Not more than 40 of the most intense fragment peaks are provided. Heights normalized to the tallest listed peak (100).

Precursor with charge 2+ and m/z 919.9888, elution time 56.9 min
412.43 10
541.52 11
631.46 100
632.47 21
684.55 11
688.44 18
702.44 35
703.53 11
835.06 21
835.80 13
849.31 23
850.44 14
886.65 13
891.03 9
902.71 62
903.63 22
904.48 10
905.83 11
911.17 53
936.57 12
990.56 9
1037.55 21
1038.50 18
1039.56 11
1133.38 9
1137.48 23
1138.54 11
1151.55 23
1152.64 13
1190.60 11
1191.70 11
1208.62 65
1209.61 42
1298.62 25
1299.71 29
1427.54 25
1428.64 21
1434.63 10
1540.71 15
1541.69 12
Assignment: GLKLEFNTSFAPQTGTK, probability 99%
Mods: none; Chemical formula: C83H131N21O26; Monoisotopic mass: 1837.9574 Da; Explained intensity: 74%
Labelled peaks: b4 = 412.43; b5 = 541.52; y6 = 631.46; y6 isotope = 632.47; b6 = 688.44; y7 = 702.44; y7 isotope = 703.53; y15^2 = 835.06; y8 = 849.31; y8 isotope = 850.44; p-H2O^2 = 911.17; y9 = 936.57; b9 = 990.56; y10 = 1037.55; b10 = 1137.48; b10 isotope = 1138.54; y11 = 1151.55; y11 isotope = 1152.64; b11-H2O = 1190.60; b11-NH3 = 1191.70; b11 = 1208.62; b11 isotope = 1209.61; y12 = 1298.62; y13 = 1427.54; y13 isotope = 1428.64; y14 = 1540.71; y14 isotope = 1541.69

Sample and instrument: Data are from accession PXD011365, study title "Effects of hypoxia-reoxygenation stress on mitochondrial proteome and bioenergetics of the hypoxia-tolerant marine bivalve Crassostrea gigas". Sample: Magallana gigas. Experimental condition: material: gill mitochondria. Digestion was done with trypsin. Precursor fragmentation: CID. Fragment masses are of low resolution, good to about 0.5 m/z.